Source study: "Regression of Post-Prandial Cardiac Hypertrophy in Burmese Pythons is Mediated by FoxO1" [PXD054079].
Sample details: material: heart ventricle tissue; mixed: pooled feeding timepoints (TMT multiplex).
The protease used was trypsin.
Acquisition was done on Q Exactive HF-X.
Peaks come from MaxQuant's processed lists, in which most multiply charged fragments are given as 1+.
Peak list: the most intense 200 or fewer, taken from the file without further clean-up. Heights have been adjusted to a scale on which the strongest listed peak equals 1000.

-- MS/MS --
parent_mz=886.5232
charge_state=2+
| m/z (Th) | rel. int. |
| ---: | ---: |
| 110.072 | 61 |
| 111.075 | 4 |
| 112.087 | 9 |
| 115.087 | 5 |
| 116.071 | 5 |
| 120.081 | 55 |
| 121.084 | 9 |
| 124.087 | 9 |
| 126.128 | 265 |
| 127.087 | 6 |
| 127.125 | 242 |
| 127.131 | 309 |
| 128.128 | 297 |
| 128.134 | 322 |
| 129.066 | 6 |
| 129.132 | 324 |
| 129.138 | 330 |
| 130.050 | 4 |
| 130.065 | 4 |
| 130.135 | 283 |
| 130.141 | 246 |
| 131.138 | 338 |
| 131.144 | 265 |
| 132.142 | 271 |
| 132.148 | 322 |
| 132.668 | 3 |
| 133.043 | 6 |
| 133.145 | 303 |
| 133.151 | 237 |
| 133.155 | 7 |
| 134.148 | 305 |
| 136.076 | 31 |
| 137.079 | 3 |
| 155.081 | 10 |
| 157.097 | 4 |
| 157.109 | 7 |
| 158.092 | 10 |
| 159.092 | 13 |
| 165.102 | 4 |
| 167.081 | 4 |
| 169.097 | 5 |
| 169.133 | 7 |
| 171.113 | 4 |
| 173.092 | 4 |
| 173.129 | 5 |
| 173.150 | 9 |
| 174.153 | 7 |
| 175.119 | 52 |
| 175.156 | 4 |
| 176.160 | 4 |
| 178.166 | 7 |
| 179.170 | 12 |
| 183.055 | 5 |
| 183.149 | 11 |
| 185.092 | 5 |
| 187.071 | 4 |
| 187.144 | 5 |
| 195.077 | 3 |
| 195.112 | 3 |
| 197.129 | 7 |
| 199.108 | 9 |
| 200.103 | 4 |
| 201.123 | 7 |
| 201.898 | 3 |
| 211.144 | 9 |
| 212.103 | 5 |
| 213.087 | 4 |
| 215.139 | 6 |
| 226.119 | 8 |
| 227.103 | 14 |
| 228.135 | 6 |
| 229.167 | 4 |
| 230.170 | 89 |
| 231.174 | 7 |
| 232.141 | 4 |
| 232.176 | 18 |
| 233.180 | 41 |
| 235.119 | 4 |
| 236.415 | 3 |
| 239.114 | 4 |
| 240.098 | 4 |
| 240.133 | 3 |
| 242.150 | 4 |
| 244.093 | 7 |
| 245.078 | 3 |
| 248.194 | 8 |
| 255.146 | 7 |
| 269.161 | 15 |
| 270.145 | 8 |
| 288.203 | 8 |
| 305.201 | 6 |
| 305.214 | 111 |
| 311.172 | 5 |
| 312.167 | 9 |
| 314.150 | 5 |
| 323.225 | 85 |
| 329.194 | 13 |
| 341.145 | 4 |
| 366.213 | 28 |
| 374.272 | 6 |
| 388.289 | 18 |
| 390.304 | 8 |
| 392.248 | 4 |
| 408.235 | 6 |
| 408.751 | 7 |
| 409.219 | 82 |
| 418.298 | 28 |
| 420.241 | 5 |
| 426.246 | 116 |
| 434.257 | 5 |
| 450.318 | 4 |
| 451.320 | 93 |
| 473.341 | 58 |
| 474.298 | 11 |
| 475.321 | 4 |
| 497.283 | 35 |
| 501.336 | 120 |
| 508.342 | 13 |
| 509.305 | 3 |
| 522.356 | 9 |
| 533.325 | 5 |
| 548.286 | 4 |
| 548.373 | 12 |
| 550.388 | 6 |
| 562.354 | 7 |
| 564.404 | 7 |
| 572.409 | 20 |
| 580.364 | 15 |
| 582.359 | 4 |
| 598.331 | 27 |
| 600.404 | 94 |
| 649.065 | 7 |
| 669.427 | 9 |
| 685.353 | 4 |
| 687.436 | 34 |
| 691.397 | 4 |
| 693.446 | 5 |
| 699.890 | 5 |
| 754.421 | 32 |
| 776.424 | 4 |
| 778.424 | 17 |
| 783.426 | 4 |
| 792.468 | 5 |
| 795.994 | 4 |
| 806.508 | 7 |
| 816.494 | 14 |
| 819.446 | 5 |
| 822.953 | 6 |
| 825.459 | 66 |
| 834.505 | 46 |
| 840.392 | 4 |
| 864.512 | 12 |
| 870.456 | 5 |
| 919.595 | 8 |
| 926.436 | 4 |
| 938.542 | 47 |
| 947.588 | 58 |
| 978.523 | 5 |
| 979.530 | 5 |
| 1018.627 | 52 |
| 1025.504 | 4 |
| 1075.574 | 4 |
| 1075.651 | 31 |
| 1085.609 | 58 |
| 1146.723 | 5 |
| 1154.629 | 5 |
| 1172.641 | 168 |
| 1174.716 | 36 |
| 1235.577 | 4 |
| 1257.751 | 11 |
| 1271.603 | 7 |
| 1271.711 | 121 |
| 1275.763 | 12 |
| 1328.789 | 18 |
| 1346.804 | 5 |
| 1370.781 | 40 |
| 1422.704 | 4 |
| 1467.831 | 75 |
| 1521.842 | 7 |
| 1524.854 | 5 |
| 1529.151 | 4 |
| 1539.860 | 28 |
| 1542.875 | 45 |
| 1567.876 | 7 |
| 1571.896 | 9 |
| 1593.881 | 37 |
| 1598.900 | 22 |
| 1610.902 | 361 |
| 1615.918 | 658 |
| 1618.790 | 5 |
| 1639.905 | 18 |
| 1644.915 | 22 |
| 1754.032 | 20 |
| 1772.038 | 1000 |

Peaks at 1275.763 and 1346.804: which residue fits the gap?
Subtraction gives 71.041, which matches the residue mass of alanine (A) (71.037).

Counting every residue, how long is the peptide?
15 amino acid residues.

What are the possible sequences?
[TMTpro]-PVVSFIAGVTAPPGR
Confidence: confident, 99%
Alternative assignments: nothing close

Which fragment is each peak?
112.087: imm. R-NH3
120.081: imm. F
121.084: imm. F+i
126.128: reporter ion
127.125: reporter ion
127.131: reporter ion
128.128: reporter ion
128.134: reporter ion
129.132: reporter ion
129.138: reporter ion
130.135: reporter ion
130.141: reporter ion
131.138: reporter ion
131.144: reporter ion
132.142: reporter ion
132.148: reporter ion
133.145: reporter ion
133.151: reporter ion
133.155: reporter ion
134.148: reporter ion
157.109: y1-H2O
158.092: y1-NH3
175.119: y1
228.135: AGV internal
232.141: y2
242.150: IAG internal
270.145: TAP internal
305.214: cleaved tag
312.167: y3-NH3
329.194: y3
374.272: a1
408.235: y4-H2O
409.219: y4-NH3
426.246: y4
473.341: a2
497.283: y5
501.336: b2
572.409: a3
598.331: y6
600.404: b3
669.427: b4-H2O
687.436: b4
754.421: y8
806.508: a5
816.494: b5-H2O
825.459: y9
834.505: b5
919.595: a6
938.542: y10
947.588: b6
1018.627: b7
1075.651: b8
1085.609: y11
1146.723: a9
1154.629: y12-H2O
1172.641: y12
1174.716: b9
1257.751: b10-H2O
1271.711: y13
1275.763: b10
1328.789: b11-H2O
1346.804: b11
1370.781: y14
1772.038: parent

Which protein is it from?
Succinate--CoA ligase [ADP/GDP-forming] subunit alpha, mitochondrial (SUCLG1, A0A9F2W7W7), residues 266 to 280.